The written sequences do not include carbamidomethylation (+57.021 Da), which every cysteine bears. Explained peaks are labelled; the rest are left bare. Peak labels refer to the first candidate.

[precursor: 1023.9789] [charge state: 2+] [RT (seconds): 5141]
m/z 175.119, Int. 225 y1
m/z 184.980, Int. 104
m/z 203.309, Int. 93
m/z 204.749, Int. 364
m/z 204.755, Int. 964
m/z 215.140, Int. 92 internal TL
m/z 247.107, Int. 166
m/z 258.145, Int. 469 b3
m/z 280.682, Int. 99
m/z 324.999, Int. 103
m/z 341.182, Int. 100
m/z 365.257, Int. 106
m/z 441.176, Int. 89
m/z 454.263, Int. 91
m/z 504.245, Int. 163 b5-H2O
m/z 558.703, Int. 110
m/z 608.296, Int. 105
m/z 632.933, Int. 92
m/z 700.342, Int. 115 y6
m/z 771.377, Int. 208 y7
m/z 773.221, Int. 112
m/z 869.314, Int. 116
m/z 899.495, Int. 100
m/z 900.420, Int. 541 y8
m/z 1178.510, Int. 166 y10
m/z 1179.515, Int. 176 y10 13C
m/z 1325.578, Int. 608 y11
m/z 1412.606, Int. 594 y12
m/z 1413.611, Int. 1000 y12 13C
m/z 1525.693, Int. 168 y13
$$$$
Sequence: SGIYTLSFYDEAGYAAYR
Posterior probability: 99%
PTMs: none; Theoretical neutral mass: 2045.9371 Da; Precursor error: +3.0 ppm; Matched intensity: 61%; Cleavages seen: 9 of 17; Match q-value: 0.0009; Precursor neutral mass: 2045.943 Da; Stretches of unproven order: S1-I3, Y4-T5, Y9-D10, G13-Y17

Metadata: For digestion, trypsin was used. Measured on Q Exactive.